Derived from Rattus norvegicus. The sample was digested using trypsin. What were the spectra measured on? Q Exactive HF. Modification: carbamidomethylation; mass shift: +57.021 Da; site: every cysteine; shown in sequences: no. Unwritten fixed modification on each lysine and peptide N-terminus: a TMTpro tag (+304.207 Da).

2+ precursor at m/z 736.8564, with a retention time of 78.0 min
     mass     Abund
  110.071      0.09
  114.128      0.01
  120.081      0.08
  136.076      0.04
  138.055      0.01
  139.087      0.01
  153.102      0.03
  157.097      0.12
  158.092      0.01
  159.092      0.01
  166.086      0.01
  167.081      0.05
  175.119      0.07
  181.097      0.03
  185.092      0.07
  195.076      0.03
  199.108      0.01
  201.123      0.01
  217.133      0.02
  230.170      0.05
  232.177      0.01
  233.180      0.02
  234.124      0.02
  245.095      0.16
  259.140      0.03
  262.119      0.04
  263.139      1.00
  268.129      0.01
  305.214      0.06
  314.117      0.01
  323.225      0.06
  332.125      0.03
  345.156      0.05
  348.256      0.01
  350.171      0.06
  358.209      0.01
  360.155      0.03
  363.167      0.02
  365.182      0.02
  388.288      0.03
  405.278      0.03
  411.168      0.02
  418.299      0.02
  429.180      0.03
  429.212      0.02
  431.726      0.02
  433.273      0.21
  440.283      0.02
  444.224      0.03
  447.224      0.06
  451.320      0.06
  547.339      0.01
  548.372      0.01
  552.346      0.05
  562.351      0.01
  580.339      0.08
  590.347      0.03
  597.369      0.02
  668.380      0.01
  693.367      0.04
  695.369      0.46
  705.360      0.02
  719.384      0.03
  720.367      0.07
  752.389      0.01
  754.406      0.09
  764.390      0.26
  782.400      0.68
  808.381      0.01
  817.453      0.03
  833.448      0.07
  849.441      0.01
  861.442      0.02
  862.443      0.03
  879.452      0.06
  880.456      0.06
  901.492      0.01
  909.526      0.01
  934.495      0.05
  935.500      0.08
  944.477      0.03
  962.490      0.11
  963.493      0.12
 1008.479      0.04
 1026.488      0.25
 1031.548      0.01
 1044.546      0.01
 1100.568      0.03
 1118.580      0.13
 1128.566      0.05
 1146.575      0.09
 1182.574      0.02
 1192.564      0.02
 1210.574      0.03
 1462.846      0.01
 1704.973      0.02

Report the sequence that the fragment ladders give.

The precursor m/z of 736.8564 at charge 2+ translates to a neutral mass of 1471.698 Da.

For the y series, read from the C-terminus and start from water plus a proton (19.018):
y1 166.086: +147.068 = F
y2 263.139: +97.053 = P
y3 350.171: +87.032 = S
y4 447.224: +97.053 = P
From the final y ion to the full peptide (MH+): 1025.48 = a gap, not read here

b series, read from the N-terminus, starting from a proton (1.007):
b1 433.273: +432.266 = Q with the terminal +304.21
b2 580.339: +147.066 = F
b3 695.369: +115.030 = D
b4 782.400: +87.031 = S
b5 879.452: +97.052 = P
b6 1026.488: +147.036 = M(+15.99)
b8 1210.574: +184.086 = maybe P + S; order not shown
The whole peptide (MH+ - H2O) lies 244.12 above the last b ion, matching maybe F + P, or L/I + M; order not shown

QFDSPM[Oxidation]PSPF, calculated mass 1471.698 Da, is the peptide that was matched.

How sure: almost certain, 99%
Interpreted peaks: {"120.08": "immonium F", "157.10": "internal SP-CO", "166.09": "y(1)", "167.08": "internal SP-H2O", "185.09": "internal SP", "245.10": "internal PM[Oxidation]", "263.14": "y(2)", "305.21": "tag ion", "314.12": "internal SPM[Oxidation]-H2O", "332.13": "internal SPM[Oxidation]", "350.17": "y(3)", "405.28": "a(1)", "429.18": "internal SPM[Oxidation]P", "429.21": "y(4)-H2O", "433.27": "b(1)", "447.22": "y(4)", "552.35": "a(2)", "580.34": "b(2)", "695.37": "b(3)", "754.41": "a(4)", "764.39": "b(4)-H2O", "782.40": "b(4)", "861.44": "b(5)-H2O", "862.44": "b(5)-H2O 13C", "879.45": "b(5)", "880.46": "b(5) 13C", "962.49": "b(6)-CH4SO", "963.49": "b(6)-CH4SO 13C", "1008.48": "b(6)-H2O", "1026.49": "b(6)", "1146.58": "b(8)-CH4SO", "1182.57": "a(8)", "1192.56": "b(8)-H2O", "1210.57": "b(8)"}